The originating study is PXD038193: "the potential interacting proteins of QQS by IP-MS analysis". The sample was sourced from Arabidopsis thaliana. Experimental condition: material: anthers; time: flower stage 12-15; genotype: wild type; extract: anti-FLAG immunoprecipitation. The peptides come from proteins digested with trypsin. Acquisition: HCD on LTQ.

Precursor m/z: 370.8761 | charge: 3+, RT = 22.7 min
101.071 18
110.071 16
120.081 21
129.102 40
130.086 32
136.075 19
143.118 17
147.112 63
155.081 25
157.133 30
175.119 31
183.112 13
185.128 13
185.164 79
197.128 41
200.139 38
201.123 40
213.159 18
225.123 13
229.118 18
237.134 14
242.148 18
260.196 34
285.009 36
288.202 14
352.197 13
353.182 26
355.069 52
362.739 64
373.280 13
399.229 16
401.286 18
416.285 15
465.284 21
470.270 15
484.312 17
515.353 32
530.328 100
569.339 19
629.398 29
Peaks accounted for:
- 147.112: y1
- 470.270: y4
- 569.339: y5
- 399.229: y7 2+
- 129.102: y1-H2O
- 130.086: y1-NH3
- 110.071: imm H
Putative peptide: EALDIVHVSK (very likely, 90%)
Theoretical neutral mass: 1109.6081 Da
Precursor mass error: -1.4 ppm
Intensity explained: 17%
Bond coverage: 4 of 9
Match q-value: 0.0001